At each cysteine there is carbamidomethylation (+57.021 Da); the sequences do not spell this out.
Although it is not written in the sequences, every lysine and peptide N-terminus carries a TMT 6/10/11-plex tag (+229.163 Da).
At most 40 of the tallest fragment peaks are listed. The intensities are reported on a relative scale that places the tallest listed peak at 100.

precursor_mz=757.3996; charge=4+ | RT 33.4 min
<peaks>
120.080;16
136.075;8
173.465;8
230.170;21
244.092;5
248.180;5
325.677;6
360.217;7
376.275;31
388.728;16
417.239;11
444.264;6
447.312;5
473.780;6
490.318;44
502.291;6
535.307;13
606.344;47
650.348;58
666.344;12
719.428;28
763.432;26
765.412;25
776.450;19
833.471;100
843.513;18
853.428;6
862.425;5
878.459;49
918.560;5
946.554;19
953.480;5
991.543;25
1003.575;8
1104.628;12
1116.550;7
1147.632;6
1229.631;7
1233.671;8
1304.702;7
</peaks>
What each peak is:
120.080 imm(F)
136.075 imm(Y)
230.170 intact tag
244.092 NE internal
325.677 y3++
376.275 y1
490.318 y2
535.307 b3
606.344 b4
650.348 y3
719.428 b5
763.432 y4
776.450 b6
833.471 b7
878.459 y5
918.560 a8
946.554 b8
991.543 y6
1003.575 b9
1104.628 y7
1147.632 b11
1233.671 y8
1304.702 y9
Match: AAYALGGLGSGFANNEAELLDLCNK
Est. probability: 0.90
Mods: only the fixed ones
Chemical formula: C127[13C]8H214N32[15N]2O42S
Theoretical neutral mass: 3025.5585 Da
Precursor mass error: +3.6 ppm
Species: Chaetomium thermophilum
Precursor neutral mass: 3025.569 Da
Order not fixed by the main ion series: A1-Y3, S10-G11, F12-E16

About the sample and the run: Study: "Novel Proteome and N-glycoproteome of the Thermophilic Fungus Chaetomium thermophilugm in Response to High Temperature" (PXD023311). The sample was sourced from Thermochaetoides thermophila. Sample details: strain: CGMCC 3.17990; material: mycelium; medium: CCM medium; time: 3 days growth; temperature: 30, 50 and 55 °C mixed in one TMT set; fraction: 6. Protease used: trypsin. Spectra were acquired by HCD fragmentation; the instrument was Q Exactive Plus.